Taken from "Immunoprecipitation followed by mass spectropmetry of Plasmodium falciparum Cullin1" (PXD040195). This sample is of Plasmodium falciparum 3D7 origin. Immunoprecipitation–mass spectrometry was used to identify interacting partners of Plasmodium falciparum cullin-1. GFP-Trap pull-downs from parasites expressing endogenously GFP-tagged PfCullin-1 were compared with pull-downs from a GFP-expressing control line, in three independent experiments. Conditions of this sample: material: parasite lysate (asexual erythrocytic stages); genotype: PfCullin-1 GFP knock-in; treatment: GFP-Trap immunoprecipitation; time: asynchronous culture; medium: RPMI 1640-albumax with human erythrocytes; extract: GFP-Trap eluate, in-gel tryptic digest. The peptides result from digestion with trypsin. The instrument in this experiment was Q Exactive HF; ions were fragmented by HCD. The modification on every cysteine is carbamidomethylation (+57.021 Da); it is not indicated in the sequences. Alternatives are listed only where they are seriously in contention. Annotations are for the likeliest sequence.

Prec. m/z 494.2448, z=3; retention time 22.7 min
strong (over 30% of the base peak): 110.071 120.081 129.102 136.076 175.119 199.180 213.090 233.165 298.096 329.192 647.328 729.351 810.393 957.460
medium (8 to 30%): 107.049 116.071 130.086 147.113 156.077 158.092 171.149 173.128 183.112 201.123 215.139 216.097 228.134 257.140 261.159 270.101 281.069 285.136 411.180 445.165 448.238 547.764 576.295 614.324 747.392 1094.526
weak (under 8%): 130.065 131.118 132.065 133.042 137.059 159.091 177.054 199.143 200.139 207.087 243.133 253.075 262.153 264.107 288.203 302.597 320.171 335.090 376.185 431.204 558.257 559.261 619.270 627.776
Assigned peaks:
  175.119 y1
  288.203 y2
  448.238 y3
  576.295 y4
  647.328 y5
  810.393 y6
  957.460 y7
  1094.526 y8
  547.764 y8 2+
  627.776 y9 2+
  158.092 y1-NH3
  431.204 y3-NH3
  559.261 y4-NH3
  619.270 y9-NH3 2+
  199.180 a2
  257.140 internal-HF-CO
  270.101 internal-CH-CO
  285.136 internal-HF
  298.096 internal-CH
  411.180 internal-ICH
  445.165 internal-CHF
  110.071 imm(H)
  120.081 imm(F)
  133.042 imm(C(cam))
  136.076 imm(Y)
Proposed peptide: IICHFYAQCLR, probability 0.99
Chemical formula: C66H101N19O16S2
Precursor error: +0.7 ppm
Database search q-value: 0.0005
Protein: V-type proton ATPase catalytic subunit A (vapA, Q76NM6)
Location: 537-547
Species: Plasmodium falciparum
Neutral mass: 1479.713 Da
Stretches of unproven order: none